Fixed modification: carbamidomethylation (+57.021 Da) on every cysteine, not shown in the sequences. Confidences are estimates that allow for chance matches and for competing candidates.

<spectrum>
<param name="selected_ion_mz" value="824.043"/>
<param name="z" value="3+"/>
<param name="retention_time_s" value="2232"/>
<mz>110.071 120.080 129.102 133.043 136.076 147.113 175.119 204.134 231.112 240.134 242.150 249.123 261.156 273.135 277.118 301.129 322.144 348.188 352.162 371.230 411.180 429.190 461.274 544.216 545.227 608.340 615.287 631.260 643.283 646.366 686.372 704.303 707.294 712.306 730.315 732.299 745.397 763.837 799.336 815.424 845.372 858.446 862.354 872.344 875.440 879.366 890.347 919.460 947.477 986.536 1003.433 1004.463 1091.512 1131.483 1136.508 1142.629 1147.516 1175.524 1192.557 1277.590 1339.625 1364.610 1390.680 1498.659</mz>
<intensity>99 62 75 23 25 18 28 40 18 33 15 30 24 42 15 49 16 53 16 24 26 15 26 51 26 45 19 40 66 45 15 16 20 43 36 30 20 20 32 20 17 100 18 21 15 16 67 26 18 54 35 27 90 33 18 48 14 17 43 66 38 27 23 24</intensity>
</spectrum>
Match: HYQDVSCLQFTGDSSHFISGGK
Reliability: 99%
Monoisotopic mass: 2469.1019 Da | Share of listed intensity explained: 61% | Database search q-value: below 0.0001 | Protein's organism: Homo sapiens | Precursor neutral mass: 2469.107 Da | Order not fixed by the main ion series: H1-Y2, G12-D13
Labelled peaks: y1 (147.11), y2 (204.13), y3 (261.16), y4 (348.19), y5 (461.27), y6 (608.34), y7 (745.40), y9 (919.46), y11 (1091.51), y12 (1192.56), y13 (1339.63), b2 (301.13), b3 (429.19), b4 (544.22), b5 (643.28), b5++ (322.14), b6 (730.32), b7 (890.35), b8 (1003.43), b9 (1131.48), y1-H2O (129.10), y12-NH3 (1175.52), b3-H2O (411.18), b6-H2O (712.31), b7-H2O (872.34), a2 (273.14), a5 (615.29), a7 (862.35), FT-H2O internal (231.11), LQ internal (242.15), FT internal (249.12), immonium H (110.07), immonium F (120.08), immonium C(cam) (133.04), immonium Y (136.08)

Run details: Material from Homo sapiens was analysed. Sample conditions: strain: HEK293T; material: cells; genotype: overexpression of Flag-tagged Amuc_2172; treatment: bait: Flag-Amuc_2172; extract: anti-Flag immunoprecipitation. Proteolysis was carried out with trypsin. Spectra were recorded on Orbitrap Fusion Lumos using HCD fragmentation.